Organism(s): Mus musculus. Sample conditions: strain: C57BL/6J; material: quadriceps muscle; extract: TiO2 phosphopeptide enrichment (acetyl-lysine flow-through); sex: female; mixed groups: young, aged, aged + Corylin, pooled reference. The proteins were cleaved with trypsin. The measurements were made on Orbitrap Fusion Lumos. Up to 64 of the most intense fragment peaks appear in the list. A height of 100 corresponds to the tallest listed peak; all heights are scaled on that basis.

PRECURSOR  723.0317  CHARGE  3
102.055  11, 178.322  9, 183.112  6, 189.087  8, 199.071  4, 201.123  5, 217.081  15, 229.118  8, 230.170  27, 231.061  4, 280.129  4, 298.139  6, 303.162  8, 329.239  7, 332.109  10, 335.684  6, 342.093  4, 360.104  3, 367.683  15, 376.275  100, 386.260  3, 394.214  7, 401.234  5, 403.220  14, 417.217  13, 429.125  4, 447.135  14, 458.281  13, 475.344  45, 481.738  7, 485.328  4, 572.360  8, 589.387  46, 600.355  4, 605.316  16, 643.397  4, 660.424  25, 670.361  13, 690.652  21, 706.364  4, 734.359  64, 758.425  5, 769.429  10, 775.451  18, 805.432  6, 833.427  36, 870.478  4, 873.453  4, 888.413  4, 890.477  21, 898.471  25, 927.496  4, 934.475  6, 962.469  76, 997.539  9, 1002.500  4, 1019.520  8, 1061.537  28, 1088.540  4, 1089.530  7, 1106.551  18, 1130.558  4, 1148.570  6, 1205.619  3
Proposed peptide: (tmt)-VEM(ox)EVEVSEDDANVK(tmt)
How sure: very high, 99%
Molecular formula: C85[13C]8H153N19[15N]2O35S; Theoretical neutral mass: 2166.0768 Da; Intensity explained: 84%; Source protein: Myosin-binding protein C, slow-type (Mybpc1, A0A571BEN1); Protein positions: 346-360; Taxon: Mus musculus; Neutral mass: 2166.073 Da
Explained peaks:
- Imm-E, 102.055
- SE-CO internal, 189.087
- SE-H2O internal, 199.071
- EV-CO internal, 201.123
- SE internal, 217.081
- EV internal, 229.118
- cleaved tag, 230.170
- DD internal, 231.061
- b1, 329.239
- SED internal, 332.109
- EDD-H2O internal, 342.093
- EDD internal, 360.104
- y1, 376.275
- SEDD internal, 447.135
- b2, 458.281
- y2, 475.344
- y3-NH3, 572.360
- y3, 589.387
- b3, 605.316
- y4-NH3, 643.397
- y4, 660.424
- b4-CH4SO, 670.361
- a4, 706.364
- b4, 734.359
- y5-NH3, 758.425
- b5-CH4SO, 769.429
- y5, 775.451
- a5, 805.432
- b5, 833.427
- y6-NH3, 873.453
- y6, 890.477
- b6-CH4SO, 898.471
- a6, 934.475
- b6, 962.469
- b7-CH4SO, 997.539
- y7-NH3, 1002.500
- y7, 1019.520
- b7, 1061.537
- y8-H2O, 1088.540
- y8-NH3, 1089.530
- y8, 1106.551
- b8-H2O, 1130.558
- b8, 1148.570
- y9, 1205.619